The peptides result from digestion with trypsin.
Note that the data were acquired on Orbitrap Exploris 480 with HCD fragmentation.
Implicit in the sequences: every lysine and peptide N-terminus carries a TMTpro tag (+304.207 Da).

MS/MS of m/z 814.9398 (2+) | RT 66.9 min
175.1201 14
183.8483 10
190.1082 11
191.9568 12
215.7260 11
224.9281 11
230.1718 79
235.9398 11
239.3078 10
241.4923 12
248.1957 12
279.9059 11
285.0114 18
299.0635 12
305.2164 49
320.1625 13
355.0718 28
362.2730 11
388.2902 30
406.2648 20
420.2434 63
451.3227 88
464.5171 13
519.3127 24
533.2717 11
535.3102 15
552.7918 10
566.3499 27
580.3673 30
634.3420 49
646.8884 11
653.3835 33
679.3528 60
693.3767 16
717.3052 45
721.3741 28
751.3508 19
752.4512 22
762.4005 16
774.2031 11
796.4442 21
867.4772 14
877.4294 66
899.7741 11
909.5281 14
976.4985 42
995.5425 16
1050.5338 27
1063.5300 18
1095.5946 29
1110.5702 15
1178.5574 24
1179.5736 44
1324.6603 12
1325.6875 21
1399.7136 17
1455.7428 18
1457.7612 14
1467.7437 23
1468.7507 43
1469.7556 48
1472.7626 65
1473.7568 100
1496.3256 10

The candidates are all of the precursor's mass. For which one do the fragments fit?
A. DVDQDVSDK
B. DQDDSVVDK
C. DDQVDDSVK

DVDQDVSDK, choice A. Matched b and y ions stand at 15 for A, 5 for B and 7 for C.

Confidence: secure
Marked peaks: intact tag (305.2164) | b1 (420.2434) | y1 (451.3227) | b2 (519.3127) | y2 (566.3499) | b3 (634.3420) | y3 (653.3835) | y4 (752.4512) | b4 (762.4005) | y5 (867.4772) | b5 (877.4294) | b6 (976.4985) | y6 (995.5425) | b7 (1063.5300) | y7 (1110.5702) | b8 (1178.5574)